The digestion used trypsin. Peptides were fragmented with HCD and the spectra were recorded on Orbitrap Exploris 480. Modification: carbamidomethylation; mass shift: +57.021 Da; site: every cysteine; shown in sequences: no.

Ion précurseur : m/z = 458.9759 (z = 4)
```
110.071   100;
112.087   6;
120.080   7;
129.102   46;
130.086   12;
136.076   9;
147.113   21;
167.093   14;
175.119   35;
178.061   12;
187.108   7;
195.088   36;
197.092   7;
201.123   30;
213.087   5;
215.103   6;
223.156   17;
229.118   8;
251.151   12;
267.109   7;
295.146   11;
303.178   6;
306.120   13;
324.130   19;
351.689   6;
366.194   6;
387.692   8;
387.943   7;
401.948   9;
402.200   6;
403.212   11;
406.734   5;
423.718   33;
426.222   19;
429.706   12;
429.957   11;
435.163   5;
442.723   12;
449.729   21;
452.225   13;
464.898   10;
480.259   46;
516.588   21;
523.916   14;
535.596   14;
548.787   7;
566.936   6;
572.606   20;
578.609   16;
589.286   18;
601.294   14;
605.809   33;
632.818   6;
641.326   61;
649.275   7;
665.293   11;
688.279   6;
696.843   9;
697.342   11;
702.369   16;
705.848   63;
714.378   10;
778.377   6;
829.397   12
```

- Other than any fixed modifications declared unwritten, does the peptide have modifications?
  No, nothing to report.

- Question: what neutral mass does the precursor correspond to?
  A neutral mass of 1831.874 Da follows from (m/z − 1.00728) × 4.

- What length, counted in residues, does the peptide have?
  17 amino acid residues.

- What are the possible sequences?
  VEGHEAGGHLGTERPMR
Estimated confidence: secure, 99%

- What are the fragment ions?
  110.071 = imm H, 112.087 = imm R-NH3, 167.093 = int(GH-CO), 175.119 = y1, 187.108 = y4+++, 195.088 = int(GH), 201.123 = a2, 223.156 = int(HL-CO), 229.118 = b2, 251.151 = int(HL), 267.109 = int(HE), 306.120 = int(EGH-H2O), 324.130 = int(EGH), 366.194 = y9+++, 387.692 = y14++++, 387.943 = y14++++ isotope, 401.948 = y15++++, 402.200 = y15++++ isotope, 403.212 = y3, 423.718 = y7++, 480.259 = y8++, 516.588 = y14+++, 535.596 = y15+++, 548.787 = y9++, 578.609 = y16+++, 605.809 = y11++, 632.818 = y12-NH3++, 641.326 = y12++, 696.843 = y13-H2O++, 697.342 = y13-NH3++, 705.848 = y13++, 829.397 = y7-NH3